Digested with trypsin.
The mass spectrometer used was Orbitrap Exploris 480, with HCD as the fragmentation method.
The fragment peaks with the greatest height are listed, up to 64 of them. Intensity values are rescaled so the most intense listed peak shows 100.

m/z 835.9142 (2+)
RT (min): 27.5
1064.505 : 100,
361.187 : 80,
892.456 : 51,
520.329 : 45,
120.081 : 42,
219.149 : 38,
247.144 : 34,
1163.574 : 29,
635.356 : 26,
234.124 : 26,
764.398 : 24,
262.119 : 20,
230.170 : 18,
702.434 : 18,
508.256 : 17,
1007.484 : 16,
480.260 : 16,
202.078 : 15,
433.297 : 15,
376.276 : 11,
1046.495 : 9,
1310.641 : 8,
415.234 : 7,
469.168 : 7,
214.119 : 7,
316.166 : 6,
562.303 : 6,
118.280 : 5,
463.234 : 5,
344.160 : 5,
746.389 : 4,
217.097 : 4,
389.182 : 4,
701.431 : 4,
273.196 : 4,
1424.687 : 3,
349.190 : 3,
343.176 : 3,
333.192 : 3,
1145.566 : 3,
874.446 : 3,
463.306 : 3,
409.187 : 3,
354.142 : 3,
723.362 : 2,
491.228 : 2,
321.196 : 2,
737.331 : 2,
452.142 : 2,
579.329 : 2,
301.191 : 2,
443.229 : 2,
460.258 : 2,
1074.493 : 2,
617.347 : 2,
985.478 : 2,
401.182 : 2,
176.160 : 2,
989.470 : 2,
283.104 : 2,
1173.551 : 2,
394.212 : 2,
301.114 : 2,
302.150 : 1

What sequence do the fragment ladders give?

The neutral mass calculated from the precursor m/z 835.9142 and charge 2+ is 1669.814 Da.

The y-ion series, read from the C-terminus, with a start of 19.018 (water plus a proton):
y1 376.276: +357.258 = K(+229.16)
y2 433.297: +57.021 = G
y3 520.329: +87.032 = S
y4 635.356: +115.027 = D
y5 764.398: +129.042 = E
y? 892.456: +128.058 = a gap that may be Q, or A + G (this step gives no order)
y? 1007.484: +115.028 = D
y? 1064.505: +57.021 = G
y? 1163.574: +99.069 = V
y? 1310.641: +147.067 = F
y? 1424.687: +114.046 = N
Subtracting the last y ion from MH+: 246.13 = a gap that may be F + V (this step gives no order)

b ladder, starting at 1.007 for a proton, read from the N-terminus:
b2 247.144: +246.137 = a gap that may be F + V (this step gives no order)
b3 361.187: +114.043 = N
b4 508.256: +147.069 = F

Partial sequence: <gap 246.137>NFVGD<gap 128.058>EDSGK[+229.1629].

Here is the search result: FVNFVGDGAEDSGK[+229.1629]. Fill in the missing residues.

FV weighs 246.137, for the gap of 246.137.
GA weighs 128.059, for the gap of 128.058.
Calculated mass 1669.815 Da; observed 1669.814 Da.

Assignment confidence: 99%
Fragment annotation: Imm-F at 120.08, internal VN at 214.12, a2 at 219.15, intact tag at 230.17, internal NF-28 at 234.12, b2 at 247.14, internal NF at 262.12, internal GDGA at 301.11, a3 at 333.19, b3-18 at 343.18, b3-17 at 344.16, b3 at 361.19, y1 at 376.28, y2 at 433.30, internal VNFV at 460.26, a4 at 480.26, b4-17 at 491.23, b4 at 508.26, y3 at 520.33, y4-18 at 617.35, y4 at 635.36, y5-18 at 746.39, y5 at 764.40, y7-18 at 874.45, y7 at 892.46, y8-18 at 989.47, y8 at 1007.48, y9-18 at 1046.50, y9 at 1064.51, y10-18 at 1145.57, y10 at 1163.57, y11 at 1310.64, y12 at 1424.69